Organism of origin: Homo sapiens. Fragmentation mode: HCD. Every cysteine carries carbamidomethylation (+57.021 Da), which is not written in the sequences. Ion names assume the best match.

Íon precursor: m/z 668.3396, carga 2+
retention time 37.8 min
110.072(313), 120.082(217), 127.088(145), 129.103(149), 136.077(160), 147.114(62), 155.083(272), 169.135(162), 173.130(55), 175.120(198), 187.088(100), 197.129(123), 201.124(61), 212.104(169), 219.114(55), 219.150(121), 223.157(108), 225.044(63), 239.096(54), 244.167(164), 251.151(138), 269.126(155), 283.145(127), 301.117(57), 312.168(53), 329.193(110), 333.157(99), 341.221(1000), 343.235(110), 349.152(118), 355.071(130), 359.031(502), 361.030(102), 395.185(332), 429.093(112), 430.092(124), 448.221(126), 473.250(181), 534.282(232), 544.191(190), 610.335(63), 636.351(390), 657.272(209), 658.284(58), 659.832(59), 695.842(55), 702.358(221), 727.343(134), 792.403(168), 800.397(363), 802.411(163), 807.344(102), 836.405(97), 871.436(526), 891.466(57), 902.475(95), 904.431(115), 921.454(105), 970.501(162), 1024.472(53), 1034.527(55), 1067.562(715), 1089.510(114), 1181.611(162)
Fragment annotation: y1 (147.114), y2 (244.167), y3 (341.221), y7 (800.397), y8 (871.436), y9 (970.501), y10 (1067.562), y10++ (534.282), y11 (1181.611), b2 (155.083), b3 (269.126), y1-H2O (129.103), b4-NH3 (349.152), b5-NH3 (448.221), a2 (127.088), parent-NH3++ (659.832)
Possible identities:
1. GPNPVAGSWEPPK (0.99)
Mods: none; Precursor error: +2.1 ppm; Explained intensity: 40%; Bond coverage: 8 of 12; Source protein: Tumor necrosis factor receptor superfamily member 3 (LTBR, P36941); Location: 270-282; Measured neutral mass: 1334.665 Da